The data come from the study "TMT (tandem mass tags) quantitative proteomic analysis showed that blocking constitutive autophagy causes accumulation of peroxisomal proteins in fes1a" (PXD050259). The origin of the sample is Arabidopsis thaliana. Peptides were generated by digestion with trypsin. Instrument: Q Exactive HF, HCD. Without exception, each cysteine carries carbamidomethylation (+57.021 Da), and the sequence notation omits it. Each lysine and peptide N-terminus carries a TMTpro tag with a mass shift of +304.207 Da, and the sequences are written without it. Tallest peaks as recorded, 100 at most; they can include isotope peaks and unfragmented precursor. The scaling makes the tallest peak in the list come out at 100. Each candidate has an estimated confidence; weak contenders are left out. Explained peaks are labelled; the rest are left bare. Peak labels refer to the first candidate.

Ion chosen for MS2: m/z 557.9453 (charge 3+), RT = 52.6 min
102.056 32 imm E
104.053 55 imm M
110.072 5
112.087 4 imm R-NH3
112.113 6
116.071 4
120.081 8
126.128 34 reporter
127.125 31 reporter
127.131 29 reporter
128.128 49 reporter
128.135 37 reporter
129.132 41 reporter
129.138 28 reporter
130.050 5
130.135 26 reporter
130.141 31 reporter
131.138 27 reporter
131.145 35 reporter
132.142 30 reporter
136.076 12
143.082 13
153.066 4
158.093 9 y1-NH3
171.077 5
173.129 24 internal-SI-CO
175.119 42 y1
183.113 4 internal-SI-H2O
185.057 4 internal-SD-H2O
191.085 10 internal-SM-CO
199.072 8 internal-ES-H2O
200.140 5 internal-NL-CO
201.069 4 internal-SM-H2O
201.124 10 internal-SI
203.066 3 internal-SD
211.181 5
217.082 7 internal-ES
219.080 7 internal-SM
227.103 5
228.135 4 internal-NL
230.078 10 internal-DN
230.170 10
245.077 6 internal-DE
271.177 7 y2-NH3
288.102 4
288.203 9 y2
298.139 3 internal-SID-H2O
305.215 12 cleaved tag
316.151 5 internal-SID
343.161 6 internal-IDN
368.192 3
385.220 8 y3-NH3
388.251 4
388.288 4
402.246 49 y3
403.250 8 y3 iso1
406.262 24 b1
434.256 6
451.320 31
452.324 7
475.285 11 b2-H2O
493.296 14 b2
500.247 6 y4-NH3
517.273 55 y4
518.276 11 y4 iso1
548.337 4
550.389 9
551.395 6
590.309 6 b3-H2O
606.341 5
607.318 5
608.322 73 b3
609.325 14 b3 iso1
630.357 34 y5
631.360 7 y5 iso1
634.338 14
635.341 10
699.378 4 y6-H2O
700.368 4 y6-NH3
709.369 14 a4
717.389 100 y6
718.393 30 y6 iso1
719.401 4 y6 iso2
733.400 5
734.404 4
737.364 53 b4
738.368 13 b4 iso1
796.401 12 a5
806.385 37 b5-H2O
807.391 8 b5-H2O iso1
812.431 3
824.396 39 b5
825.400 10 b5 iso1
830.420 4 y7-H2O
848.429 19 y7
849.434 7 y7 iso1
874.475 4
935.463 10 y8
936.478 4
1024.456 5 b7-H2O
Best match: TSDESMSIDNLR
Estimated confidence: very high
Lower-ranked matches: none
Modifications: only the fixed ones
Calculated monoisotopic mass: 1670.8106 Da
Bond coverage: 11 of 11
Stretches of unproven order: none